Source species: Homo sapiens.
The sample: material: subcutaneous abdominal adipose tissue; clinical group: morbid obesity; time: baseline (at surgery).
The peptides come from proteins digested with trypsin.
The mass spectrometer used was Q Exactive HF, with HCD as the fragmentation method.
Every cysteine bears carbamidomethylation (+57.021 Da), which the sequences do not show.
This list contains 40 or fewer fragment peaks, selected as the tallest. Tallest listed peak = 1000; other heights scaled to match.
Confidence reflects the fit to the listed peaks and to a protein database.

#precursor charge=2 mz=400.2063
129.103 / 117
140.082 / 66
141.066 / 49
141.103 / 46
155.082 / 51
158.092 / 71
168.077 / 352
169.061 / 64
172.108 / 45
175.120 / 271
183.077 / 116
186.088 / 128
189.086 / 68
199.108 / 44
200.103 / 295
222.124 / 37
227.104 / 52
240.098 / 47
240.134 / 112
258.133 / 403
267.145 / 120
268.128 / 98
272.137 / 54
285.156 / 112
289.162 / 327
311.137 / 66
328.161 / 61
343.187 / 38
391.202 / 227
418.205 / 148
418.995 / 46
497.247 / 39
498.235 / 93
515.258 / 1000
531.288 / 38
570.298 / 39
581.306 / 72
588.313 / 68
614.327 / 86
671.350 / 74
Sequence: QGVPENR (firm)
Modified residues: none; Mass error: -0.5 ppm; Explained intensity: 72%; From protein: Plasma membrane calcium-transporting ATPase 4 (ATP2B4, P23634); Position in protein: 304-310
Ion assignments: 515.258 (y4), 258.133 (y4^2), 168.077 (b2-H2O), 289.162 (y2), 175.120 (y1), 391.202 (precursor-H2O^2), 418.205 (y3), 186.088 (b2), 267.145 (b3-H2O), 285.156 (b3), 268.128 (b3-NH3), 498.235 (y4-NH3), 614.327 (y5), 671.350 (y6), 158.092 (a2), 169.061 (b2-NH3), 272.137 (y2-NH3), 227.104 (int(PE)), 199.108 (int(PE-CO)), 497.247 (y4-H2O)